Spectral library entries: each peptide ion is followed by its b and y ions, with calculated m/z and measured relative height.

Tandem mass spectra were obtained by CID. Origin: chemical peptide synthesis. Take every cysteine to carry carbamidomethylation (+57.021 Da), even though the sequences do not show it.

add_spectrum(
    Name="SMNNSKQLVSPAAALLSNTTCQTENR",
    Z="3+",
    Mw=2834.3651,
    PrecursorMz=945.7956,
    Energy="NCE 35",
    mz_values=np.array([289.162,324.159,331.650,333.123,395.679,404.174,418.204,452.221,454.698,505.222,519.252,534.198,545.271,562.243,593.798,605.759,629.316,647.311,662.293,664.835,700.354,718.844,754.362,756.896,790.351,807.341,813.438,825.399,856.954,873.926,903.435,908.389,913.975,917.442,964.499,966.976,1002.504,1009.437,1015.023,1023.518,1087.547,1089.536,1095.038,1123.480,1151.595,1159.067,1186.589,1195.111,1209.591,1210.512,1252.132,1257.626,1274.113,1309.154,1323.596,1328.663,1331.134,1399.700,1436.680,1507.717,1512.784,1625.868,1712.900,1826.943]),
    intensity_values=np.array([137,20,39,39,59,59,235,59,39,39,450,78,78,39,98,78,137,392,118,176,372,137,98,705,235,901,666,215,764,255,529,999,881,901,274,78,685,392,431,137,137,529,313,607,215,666,118,235,509,842,98,157,588,78,313,98,529,157,78,39,59,59,20,20]),
    label=["y(2)","y(5) 2+","b(6) 2+","b(3)","b(7) 2+","y(6) 2+","y(3)","b(8) 2+","y(7) 2+","y(8) 2+","y(4)","b(5)","b(10) 2+","y(9) 2+","b(11) 2+","y(10) 2+","b(12) 2+","y(5)","b(6)","b(13) 2+","b(14) 2+","y(12) 2+","y(13) 2+","b(15) 2+","b(7)","y(6)","b(16) 2+","y(15) 2+","b(17) 2+","y(16) 2+","b(8)","y(7)","b(18) 2+","y(17) 2+","b(19) 2+","y(18) 2+","b(9)","y(8)","b(20) 2+","y(19) 2+","y(20) 2+","b(10)","b(21) 2+","y(9)","y(21) 2+","b(22) 2+","b(11)","y(22) 2+","b(23) 2+","y(10)","y(23) 2+","b(12)","b(24) 2+","y(24) 2+","y(11)","b(13)","b(25) 2+","b(14)","y(12)","y(13)","b(15)","b(16)","b(17)","b(18)"]
)

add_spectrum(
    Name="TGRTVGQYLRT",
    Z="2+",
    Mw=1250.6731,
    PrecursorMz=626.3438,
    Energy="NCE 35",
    mz_values=np.array([276.167,315.178,389.251,416.225,432.222,469.259,488.764,515.294,547.309,552.314,566.815,572.315,575.820,680.373,700.374,737.394,836.462,863.437,937.510,976.521]),
    intensity_values=np.array([10,40,10,30,20,20,30,50,40,120,430,30,999,20,60,120,100,80,140,90]),
    label=["y(2)","b(3)","y(3)","b(4)","b(8) 2+","y(8) 2+","b(9) 2+","b(5)","y(9) 2+","y(4)","b(10) 2+","b(6)","y(10) 2+","y(5)","b(7)","y(6)","y(7)","b(8)","y(8)","b(9)"]
)

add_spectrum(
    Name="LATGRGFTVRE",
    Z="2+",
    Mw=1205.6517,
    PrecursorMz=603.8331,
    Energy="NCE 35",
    mz_values=np.array([304.162,403.230,461.249,499.299,504.278,511.773,530.307,547.291,556.320,651.346,703.389,708.367,804.436,903.505,921.490]),
    intensity_values=np.array([91,136,91,272,272,136,999,363,91,91,136,681,182,363,91]),
    label=["y(2)","y(3)","y(8) 2+","b(5)","y(4)","y(9) 2+","b(10) 2+","y(10) 2+","b(6)","y(5)","b(7)","y(6)","b(8)","b(9)","y(8)"]
)

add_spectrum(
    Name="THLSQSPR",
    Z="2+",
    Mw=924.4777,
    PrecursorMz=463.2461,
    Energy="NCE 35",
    mz_values=np.array([175.119,239.114,272.172,352.198,359.204,412.722,439.230,487.262,567.289,574.294,654.321,687.378]),
    intensity_values=np.array([20,579,30,350,60,260,70,70,30,539,20,999]),
    label=["y(1)","b(2)","y(2)","b(3)","y(3)","y(7) 2+","b(4)","y(4)","b(5)","y(5)","b(6)","y(6)"]
)

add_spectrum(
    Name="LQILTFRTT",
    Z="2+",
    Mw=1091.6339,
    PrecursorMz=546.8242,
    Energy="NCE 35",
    mz_values=np.array([221.113,242.150,262.645,313.169,355.234,377.214,426.253,436.771,468.318,487.295,490.282,524.283,569.366,625.330,716.434,738.414,851.499,872.535,973.583,979.557]),
    intensity_values=np.array([40,500,10,20,330,100,20,50,180,270,140,440,90,500,40,679,999,140,40,20]),
    label=["y(2)","b(2)","y(4) 2+","y(5) 2+","b(3)","y(3)","y(7) 2+","b(7) 2+","b(4)","b(8) 2+","y(8) 2+","y(4)","b(5)","y(5)","b(6)","y(6)","y(7)","b(7)","b(8)","y(8)"]
)

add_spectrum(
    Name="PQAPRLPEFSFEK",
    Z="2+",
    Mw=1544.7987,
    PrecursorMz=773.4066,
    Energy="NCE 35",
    mz_values=np.array([226.119,276.155,297.156,332.200,394.208,423.224,442.213,445.248,498.755,510.256,518.782,550.310,562.298,576.806,625.332,635.833,657.324,660.851,663.394,700.354,724.880,760.446,786.367,883.420,889.489,996.504,1036.557,1123.589,1152.605,1249.658,1270.658,1320.695,1399.700,1448.753]),
    intensity_values=np.array([102,102,179,26,51,307,51,128,77,384,205,256,230,77,179,282,692,487,487,819,333,179,51,359,999,102,461,333,102,410,563,307,538,26]),
    label=["b(2)","y(2)","b(3)","b(6) 2+","b(4)","y(3)","y(7) 2+","b(8) 2+","y(8) 2+","y(4)","b(9) 2+","b(5)","b(10) 2+","y(9) 2+","y(10) 2+","b(11) 2+","y(5)","y(11) 2+","b(6)","b(12) 2+","y(12) 2+","b(7)","y(6)","y(7)","b(8)","y(8)","b(9)","b(10)","y(9)","y(10)","b(11)","y(11)","b(12)","y(12)"]
)

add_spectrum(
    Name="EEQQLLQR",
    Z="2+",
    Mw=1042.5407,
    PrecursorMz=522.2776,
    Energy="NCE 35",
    mz_values=np.array([175.119,259.092,303.178,387.151,393.235,416.262,457.756,515.210,529.346,628.294,657.404,741.378,785.463,869.436]),
    intensity_values=np.array([243,40,945,27,175,999,40,13,432,81,270,95,108,67]),
    label=["y(1)","b(2)","y(2)","b(3)","y(6) 2+","y(3)","y(7) 2+","b(4)","y(4)","b(5)","y(5)","b(6)","y(6)","b(7)"]
)

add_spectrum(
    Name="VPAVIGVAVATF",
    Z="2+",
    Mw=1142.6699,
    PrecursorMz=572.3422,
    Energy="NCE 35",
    mz_values=np.array([166.086,267.134,268.166,338.171,367.234,437.239,480.318,508.277,537.340,636.408,664.366,707.445,777.451,806.513,877.551,978.598]),
    intensity_values=np.array([91,212,30,424,61,106,333,726,76,771,182,197,91,999,424,515]),
    label=["y(1)","y(2)","b(3)","y(3)","b(4)","y(4)","b(5)","y(5)","b(6)","b(7)","y(7)","b(8)","y(8)","b(9)","b(10)","b(11)"]
)

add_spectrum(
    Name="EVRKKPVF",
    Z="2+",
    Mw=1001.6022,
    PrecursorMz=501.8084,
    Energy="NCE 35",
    mz_values=np.array([362.207,385.219,387.753,419.269,437.287,490.302,513.314,618.397,641.409]),
    intensity_values=np.array([149,21,42,999,723,128,42,42,340]),
    label=["y(3)","b(3)","y(6) 2+","b(7) 2+","y(7) 2+","y(4)","b(4)","y(5)","b(5)"]
)

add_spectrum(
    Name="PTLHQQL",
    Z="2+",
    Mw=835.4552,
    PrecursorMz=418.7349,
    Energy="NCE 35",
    mz_values=np.array([132.102,199.108,260.160,289.158,312.192,353.188,370.208,388.219,449.251,525.278,577.309,638.362,705.368,739.410]),
    intensity_values=np.array([40,80,80,93,13,999,173,133,280,80,226,213,120,133]),
    label=["y(1)","b(2)","y(2)","b(5) 2+","b(3)","b(6) 2+","y(6) 2+","y(3)","b(4)","y(4)","b(5)","y(5)","b(6)","y(6)"]
)

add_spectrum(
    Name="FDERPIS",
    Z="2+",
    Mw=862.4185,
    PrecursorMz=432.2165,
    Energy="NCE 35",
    mz_values=np.array([219.134,263.103,316.187,323.153,358.682,379.695,392.145,472.288,548.246,601.330,645.299,716.357,758.383]),
    intensity_values=np.array([20,519,110,100,50,919,90,190,160,999,30,270,340]),
    label=["y(2)","b(2)","y(3)","b(5) 2+","y(6) 2+","b(6) 2+","b(3)","y(4)","b(4)","y(5)","b(5)","y(6)","b(6)"]
)

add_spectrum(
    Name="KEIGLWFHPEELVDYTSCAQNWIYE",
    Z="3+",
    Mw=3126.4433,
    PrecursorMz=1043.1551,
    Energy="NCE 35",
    mz_values=np.array([311.124,424.208,506.274,541.334,610.287,683.843,724.330,727.414,740.385,789.919,847.433,852.389,874.482,923.426,928.965,979.488,1011.541,1023.004,1083.456,1103.020,1127.491,1138.538,1170.488,1202.568,1259.589,1271.536,1294.065,1352.629,1379.118,1409.171,1434.599,1435.660,1490.702,1549.626]),
    intensity_values=np.array([50,20,10,20,20,20,20,20,60,170,110,30,20,30,180,210,60,50,20,80,20,80,70,150,150,40,20,290,20,999,40,30,60,30]),
    label=["y(2)","y(3)","b(8) 2+","b(5)","y(4)","b(11) 2+","y(5)","b(6)","b(12) 2+","b(13) 2+","b(14) 2+","y(6)","b(7)","y(7)","b(15) 2+","b(16) 2+","b(8)","b(17) 2+","y(8)","b(18) 2+","y(18) 2+","b(19) 2+","y(9)","b(20) 2+","b(21) 2+","y(10)","y(20) 2+","b(22) 2+","y(22) 2+","b(23) 2+","y(11)","y(23) 2+","b(24) 2+","y(12)"]
)